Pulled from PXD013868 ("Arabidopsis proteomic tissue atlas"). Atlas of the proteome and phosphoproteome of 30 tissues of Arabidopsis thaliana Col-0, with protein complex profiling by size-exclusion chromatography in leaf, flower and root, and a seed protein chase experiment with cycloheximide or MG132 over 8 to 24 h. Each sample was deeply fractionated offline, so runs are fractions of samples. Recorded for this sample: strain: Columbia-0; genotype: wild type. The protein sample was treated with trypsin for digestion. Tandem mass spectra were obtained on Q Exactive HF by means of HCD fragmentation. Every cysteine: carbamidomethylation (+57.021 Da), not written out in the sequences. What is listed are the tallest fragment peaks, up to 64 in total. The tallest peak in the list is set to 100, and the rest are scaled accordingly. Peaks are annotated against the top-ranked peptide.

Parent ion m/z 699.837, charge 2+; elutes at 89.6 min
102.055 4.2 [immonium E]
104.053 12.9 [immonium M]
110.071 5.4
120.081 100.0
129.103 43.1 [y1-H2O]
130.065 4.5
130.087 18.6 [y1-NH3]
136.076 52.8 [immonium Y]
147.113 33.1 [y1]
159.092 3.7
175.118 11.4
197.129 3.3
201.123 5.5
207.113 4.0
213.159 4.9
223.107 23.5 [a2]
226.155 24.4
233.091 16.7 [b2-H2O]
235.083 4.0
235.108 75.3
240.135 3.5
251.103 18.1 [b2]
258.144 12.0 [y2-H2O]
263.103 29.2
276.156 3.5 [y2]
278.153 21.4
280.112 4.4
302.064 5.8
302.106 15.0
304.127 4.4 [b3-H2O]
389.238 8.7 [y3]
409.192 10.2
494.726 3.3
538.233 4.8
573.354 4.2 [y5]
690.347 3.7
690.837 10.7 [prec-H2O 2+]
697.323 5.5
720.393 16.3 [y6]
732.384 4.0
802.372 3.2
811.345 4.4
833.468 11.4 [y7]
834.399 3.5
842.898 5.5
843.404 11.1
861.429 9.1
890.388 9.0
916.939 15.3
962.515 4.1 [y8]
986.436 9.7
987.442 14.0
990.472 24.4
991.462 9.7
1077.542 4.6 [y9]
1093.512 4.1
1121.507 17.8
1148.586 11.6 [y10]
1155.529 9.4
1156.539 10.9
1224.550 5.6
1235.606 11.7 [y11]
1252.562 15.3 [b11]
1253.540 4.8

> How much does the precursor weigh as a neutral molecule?
Taking the proton mass 1.00728 off the m/z and then multiplying by 2 gives 1397.659 Da.

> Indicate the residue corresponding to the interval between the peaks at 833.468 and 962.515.
The gap comes to 129.047. The residue that fits is glutamate (E), residue mass 129.043.

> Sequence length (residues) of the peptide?
12 residues long.

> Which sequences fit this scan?
YSADEIM[Oxidation]ALLEK (90%)

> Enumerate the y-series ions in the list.
y1, y2, y3, y5, y6, y7, y8, y9, y10 and y11.